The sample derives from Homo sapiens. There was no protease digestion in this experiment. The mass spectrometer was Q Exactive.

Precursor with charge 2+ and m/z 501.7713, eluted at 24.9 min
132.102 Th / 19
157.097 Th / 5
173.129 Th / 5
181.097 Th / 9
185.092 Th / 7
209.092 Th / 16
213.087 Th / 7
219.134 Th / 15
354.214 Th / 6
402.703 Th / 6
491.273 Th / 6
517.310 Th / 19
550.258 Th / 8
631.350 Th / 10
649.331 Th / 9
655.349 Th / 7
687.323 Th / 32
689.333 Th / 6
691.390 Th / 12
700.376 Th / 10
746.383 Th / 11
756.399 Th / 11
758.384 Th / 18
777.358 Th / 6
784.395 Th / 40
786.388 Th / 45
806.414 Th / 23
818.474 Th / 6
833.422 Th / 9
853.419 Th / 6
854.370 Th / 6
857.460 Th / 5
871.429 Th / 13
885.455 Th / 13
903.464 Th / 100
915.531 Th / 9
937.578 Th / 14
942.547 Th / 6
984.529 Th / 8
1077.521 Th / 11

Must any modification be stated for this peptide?
No reportable modification.

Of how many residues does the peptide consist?
9 residues in total.

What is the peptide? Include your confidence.
VPDTVHHVV - near certain, 99%

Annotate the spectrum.
354.214: y3, 491.273: y4, 550.258: internal PDTVH, 649.331: b6, 687.323: internal PDTVHH, 691.390: y6, 786.388: b7, 806.414: y7, 857.460: a8, 885.455: b8, 903.464: y8

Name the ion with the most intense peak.
Peak m/z 903.464 -> y8: the last 8 residues (PDTVHHVV), charge 1+.

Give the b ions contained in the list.
b6, b7 and b8.

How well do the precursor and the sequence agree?
Using the theoretical m/z of 501.7720, one obtains an error of -1.4 ppm.

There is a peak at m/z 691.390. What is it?
Peak at m/z 691.390, assigned y6: the last 6 residues (TVHHVV), charge 1+.